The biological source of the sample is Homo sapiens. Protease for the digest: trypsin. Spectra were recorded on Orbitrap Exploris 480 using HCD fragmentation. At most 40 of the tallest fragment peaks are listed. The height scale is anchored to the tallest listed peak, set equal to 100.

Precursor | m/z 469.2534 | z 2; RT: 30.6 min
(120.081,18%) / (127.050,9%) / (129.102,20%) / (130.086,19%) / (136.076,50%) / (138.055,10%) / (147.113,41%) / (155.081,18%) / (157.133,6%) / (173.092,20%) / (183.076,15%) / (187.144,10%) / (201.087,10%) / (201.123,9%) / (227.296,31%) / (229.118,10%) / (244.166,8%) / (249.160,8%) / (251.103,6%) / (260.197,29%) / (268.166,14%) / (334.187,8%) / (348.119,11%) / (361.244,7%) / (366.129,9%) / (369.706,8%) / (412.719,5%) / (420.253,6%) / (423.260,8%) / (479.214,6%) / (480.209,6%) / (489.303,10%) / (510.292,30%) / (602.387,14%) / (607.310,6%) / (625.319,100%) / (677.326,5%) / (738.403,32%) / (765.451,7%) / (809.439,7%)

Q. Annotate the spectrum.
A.
y1 +K	147.113
y2 +L	260.197
y3 +T	361.244
y4 +Q	489.303
y5 +L	602.387
y6 +Y	765.451
y1-H2O	129.102
y1-NH3	130.086
imm. Y	136.076

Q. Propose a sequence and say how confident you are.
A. GDYLQTLK
Chance of being right: 99%
Also possible: none

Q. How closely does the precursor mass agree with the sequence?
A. +0.6 ppm, based on a calculated m/z of 469.2531.

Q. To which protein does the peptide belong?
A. Protein tweety homolog 2 (TTYH2, Q9BSA4), residues 165 to 172.